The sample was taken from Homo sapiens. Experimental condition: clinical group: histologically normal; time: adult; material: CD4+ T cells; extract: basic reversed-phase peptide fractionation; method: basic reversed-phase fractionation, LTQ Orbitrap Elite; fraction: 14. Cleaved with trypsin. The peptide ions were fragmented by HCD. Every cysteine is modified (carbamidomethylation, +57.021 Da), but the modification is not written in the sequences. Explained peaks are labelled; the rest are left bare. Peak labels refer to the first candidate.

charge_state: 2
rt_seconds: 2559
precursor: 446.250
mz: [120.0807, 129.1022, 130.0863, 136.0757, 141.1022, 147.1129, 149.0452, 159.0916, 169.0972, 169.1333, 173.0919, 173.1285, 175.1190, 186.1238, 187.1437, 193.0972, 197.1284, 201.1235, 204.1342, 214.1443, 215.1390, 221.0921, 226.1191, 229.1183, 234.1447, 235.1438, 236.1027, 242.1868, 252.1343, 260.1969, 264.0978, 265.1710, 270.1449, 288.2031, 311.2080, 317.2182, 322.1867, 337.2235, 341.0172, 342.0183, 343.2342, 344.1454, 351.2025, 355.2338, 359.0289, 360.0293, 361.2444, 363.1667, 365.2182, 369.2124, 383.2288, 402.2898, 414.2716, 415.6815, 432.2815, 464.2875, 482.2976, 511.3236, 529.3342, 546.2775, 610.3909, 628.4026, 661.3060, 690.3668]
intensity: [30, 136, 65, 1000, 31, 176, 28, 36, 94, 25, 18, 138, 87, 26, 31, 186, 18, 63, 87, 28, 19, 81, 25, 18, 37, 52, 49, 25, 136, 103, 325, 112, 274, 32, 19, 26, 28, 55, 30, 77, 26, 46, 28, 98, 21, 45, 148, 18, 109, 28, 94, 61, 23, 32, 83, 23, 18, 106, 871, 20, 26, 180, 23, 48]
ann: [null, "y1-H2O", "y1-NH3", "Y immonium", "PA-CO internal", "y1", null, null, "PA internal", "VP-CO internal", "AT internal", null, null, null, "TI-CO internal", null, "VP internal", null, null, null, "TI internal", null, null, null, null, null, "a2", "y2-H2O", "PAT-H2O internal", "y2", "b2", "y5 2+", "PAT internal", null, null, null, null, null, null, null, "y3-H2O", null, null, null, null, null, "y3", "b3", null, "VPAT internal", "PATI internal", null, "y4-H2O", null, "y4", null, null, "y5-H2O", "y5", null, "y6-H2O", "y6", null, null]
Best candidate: (carb)-GYVPATIK
P(correct): 99%
Elemental formula: C41H66N10O12 | Calculated mass: 890.4862 Da | Protein's organism: Homo sapiens